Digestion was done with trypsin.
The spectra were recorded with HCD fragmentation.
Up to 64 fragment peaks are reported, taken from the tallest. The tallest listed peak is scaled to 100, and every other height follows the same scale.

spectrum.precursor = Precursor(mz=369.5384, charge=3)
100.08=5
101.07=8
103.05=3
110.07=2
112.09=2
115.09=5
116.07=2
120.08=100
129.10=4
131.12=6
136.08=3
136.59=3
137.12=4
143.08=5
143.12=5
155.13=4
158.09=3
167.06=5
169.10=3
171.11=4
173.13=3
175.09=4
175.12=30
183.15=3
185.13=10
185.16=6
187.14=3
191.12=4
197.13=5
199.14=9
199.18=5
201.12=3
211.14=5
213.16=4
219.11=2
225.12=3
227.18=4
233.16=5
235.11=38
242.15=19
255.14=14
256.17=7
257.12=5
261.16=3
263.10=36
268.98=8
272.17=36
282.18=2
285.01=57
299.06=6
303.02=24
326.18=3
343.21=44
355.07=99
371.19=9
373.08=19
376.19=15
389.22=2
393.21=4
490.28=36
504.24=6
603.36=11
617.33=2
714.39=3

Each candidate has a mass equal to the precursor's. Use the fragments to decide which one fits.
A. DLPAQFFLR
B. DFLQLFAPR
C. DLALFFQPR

Candidate B.

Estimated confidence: confident, 99%
Annotation:
101.07	Q immonium
112.09	R-17 immonium
120.08	F immonium
136.59	y2^2+
158.09	y1-17
169.10	internal AP
175.12	y1
191.12	internal FA-28
219.11	internal FA
233.16	internal FL-28
235.11	a2
242.15	internal LQ
255.14	y2-17
261.16	internal FL
263.10	b2
272.17	y2
326.18	y3-17
343.21	y3
376.19	b3
389.22	internal FLQ
490.28	y4
504.24	b4
603.36	y5
617.33	b5
714.39	y6-17